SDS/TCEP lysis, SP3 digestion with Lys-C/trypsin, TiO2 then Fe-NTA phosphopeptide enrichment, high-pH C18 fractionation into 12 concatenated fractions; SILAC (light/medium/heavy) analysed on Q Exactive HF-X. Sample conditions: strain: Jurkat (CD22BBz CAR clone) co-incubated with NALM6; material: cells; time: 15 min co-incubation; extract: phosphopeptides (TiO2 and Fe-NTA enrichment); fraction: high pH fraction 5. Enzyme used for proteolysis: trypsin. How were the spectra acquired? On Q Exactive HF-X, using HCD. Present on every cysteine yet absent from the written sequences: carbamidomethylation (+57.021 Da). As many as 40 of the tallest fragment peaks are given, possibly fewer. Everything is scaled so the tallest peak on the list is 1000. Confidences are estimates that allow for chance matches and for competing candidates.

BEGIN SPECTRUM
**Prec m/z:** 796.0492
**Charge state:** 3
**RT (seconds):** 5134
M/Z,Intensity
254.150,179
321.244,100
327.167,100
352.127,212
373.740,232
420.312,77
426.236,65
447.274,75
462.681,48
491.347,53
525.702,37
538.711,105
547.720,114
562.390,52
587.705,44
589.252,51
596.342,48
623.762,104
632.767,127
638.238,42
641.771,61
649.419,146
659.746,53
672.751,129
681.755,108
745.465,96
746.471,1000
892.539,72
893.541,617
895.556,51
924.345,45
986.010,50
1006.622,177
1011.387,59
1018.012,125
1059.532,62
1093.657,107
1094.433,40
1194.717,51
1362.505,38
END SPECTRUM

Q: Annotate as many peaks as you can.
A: 746.471 = y8, 893.541 = y9, 373.740 = y8++, 352.127 = b3, 254.150 = b3-H3PO4, 1006.622 = y10, 649.419 = y7, 1018.012 = y19++, 681.755 = b12-H2O++, 1093.657 = y11, 321.244 = y3, 327.167 = int PSAA, 420.312 = y4, 447.274 = y9++, 426.236 = int PSAAV, 1059.532 = y20-H3PO4++, 641.771 = b12-H3PO4++, 491.347 = y5, 562.390 = y6, 986.010 = y19-CH4SO++, 638.238 = b11-H2O++, 1362.505 = b12-H2O

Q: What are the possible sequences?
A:
1) AVT[+79.9663]PENHESM[+15.9949]TSIFPSAAVGLK[+4.0251]	almost certain

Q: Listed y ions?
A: y3, y4, y5, y6, y7, y8, y9, y10, y11 and y19.